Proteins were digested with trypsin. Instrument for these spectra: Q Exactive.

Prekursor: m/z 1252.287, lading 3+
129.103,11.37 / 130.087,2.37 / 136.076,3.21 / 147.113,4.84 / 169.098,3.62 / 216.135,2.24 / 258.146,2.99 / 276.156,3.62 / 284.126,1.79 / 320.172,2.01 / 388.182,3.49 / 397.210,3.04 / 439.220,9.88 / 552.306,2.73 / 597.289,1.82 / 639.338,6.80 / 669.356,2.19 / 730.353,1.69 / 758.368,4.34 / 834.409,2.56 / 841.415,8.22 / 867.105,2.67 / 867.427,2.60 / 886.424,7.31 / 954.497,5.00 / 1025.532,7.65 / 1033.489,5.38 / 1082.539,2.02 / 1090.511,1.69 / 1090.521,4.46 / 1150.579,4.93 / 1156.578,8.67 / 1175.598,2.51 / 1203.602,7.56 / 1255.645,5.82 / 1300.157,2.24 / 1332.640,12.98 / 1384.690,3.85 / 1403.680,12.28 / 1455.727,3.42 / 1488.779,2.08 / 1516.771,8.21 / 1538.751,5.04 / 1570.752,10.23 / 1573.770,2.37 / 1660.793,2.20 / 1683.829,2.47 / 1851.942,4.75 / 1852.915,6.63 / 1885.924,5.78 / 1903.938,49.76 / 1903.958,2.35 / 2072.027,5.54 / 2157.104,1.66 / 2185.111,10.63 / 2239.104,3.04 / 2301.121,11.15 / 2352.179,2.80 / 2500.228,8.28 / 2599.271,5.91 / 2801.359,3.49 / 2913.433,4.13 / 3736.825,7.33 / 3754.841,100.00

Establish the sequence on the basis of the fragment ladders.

At charge 3+, a precursor m/z of 1252.287 gives a neutral mass of 3753.839 Da.

y series, reading in from the C-terminus, initial value water plus a proton (19.018):
y1 147.113: +128.095 = K
y2 276.156: +129.043 = E
y3 439.220: +163.064 = Y
y4 552.306: +113.086 = L/I
y5 639.338: +87.032 = S
y7 841.415: +202.077 = a gap (could be A + M, or C + V, or D + S, or T + T, in either order)
y8 954.497: +113.082 = L/I
y9 1025.532: +71.035 = A
y10 1156.578: +131.046 = M
y11 1255.645: +99.067 = V
y12 1384.690: +129.045 = E
y13 1455.727: +71.037 = A
y14 1570.752: +115.025 = D
y15 1683.829: +113.077 = L/I
y(n) 2239.104: +555.275 = a gap, not read here
y(n) 2352.179: +113.075 = L/I
From the last y ion to the whole peptide (MH+): 1402.67 = a gap, not read here

b series from the N-terminal end, starting value H+ (1.007):
b2 320.172: +319.165 = a gap (could be R + Y, in either order)
b(n) 758.368: +438.196 = a gap, not read here
b(n) 886.424: +128.056 = Q
b(n) 1033.489: +147.065 = F
b(n) 1090.511: +57.022 = G
b(n) 1203.602: +113.091 = L/I
b(n) 1332.640: +129.038 = E
b(n) 1403.680: +71.040 = A
b(n) 1516.771: +113.091 = L/I
b(n) 1903.938: +387.167 = a gap, not read here
b(n) 2072.027: +168.089 = a gap (could be A + P, in either order)
b(n) 2185.111: +113.084 = L/I
b(n) 2500.228: +315.117 = a gap (could be E + W, in either order)
b(n) 2801.359: +301.131 = a gap, not read here

The steps fix <319.165><438.196>QFGLEAL<387.167><168.089>LDAEVMAL<202.077>SLYEK, where a mass stands for residues that they leave open. L stands for leucine or isoleucine, which have the same mass.

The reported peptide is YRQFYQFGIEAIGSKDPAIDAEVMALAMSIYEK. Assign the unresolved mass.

YR weighs 319.164, for the gap of 319.165.
QFY weighs 438.190, for the gap of 438.196.
GSKD weighs 387.175, for the gap of 387.167.
PA weighs 168.090, for the gap of 168.089.
AM weighs 202.078, for the gap of 202.077.
The whole peptide comes to 3753.842 Da, against 3753.839 measured.

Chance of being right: 99%
Peak assignments:
- 129.103: y1-H2O
- 130.087: y1-NH3
- 136.076: Y immonium
- 147.113: y1
- 169.098: internal PA
- 216.135: internal SK
- 258.146: y2-H2O
- 276.156: y2
- 284.126: internal DPA
- 320.172: b2
- 388.182: internal GSKD
- 397.210: internal DPAI
- 439.220: y3
- 552.306: y4
- 597.289: internal PAIDAE
- 639.338: y5
- 758.368: b5
- 841.415: y7
- 886.424: b6
- 954.497: y8
- 1025.532: y9
- 1033.489: b7
- 1082.539: y20-H2O^2+
- 1090.511: b8
- 1150.579: b20^2+
- 1156.578: y10
- 1175.598: a9
- 1203.602: b9
- 1255.645: y11
- 1300.157: b23^2+
- 1332.640: b10
- 1384.690: y12
- 1403.680: b11
- 1455.727: y13
- 1516.771: b12
- 1570.752: y14
- 1573.770: b13
- 1683.829: y15
- 1851.942: y17
- 1885.924: b16-H2O
- 1903.938: b16
- 2072.027: b18
- 2157.104: a19
- 2185.111: b19
- 2239.104: y21
- 2352.179: y22
- 2500.228: b22
- 2599.271: b23
- 2801.359: b25
- 3754.841: prec